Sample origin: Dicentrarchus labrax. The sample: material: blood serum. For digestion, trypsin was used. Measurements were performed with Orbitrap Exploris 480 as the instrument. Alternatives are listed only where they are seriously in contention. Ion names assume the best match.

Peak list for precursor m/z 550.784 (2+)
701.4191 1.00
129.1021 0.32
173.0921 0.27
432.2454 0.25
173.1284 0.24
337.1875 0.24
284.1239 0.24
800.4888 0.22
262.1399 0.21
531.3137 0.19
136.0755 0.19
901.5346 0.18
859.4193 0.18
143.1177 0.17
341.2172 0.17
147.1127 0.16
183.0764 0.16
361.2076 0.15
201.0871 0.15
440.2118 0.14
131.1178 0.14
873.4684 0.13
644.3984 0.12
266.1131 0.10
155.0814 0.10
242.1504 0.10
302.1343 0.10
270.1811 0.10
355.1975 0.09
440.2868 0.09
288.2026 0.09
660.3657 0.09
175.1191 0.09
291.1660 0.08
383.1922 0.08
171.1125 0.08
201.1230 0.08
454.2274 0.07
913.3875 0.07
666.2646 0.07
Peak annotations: 147.1127 [y1+]; 291.1660 [y3+]; 454.2274 [y4+]; 859.4193 [y7+]; 242.1504 [b2+]; 129.1021 [y1-H2O+]; 136.0755 [immonium Y]
Best candidate: LQYELYSGK
Probability correct: 90%
Modifications: none | Molecular formula: C51H77N11O16 | Matched intensity: 17% | Bond coverage: 4 of 8 | Protein: Fibrinogen like 1B (fgl1b, A0A8C4H572) | Position in protein: 245-253 | Organism: Dicentrarchus labrax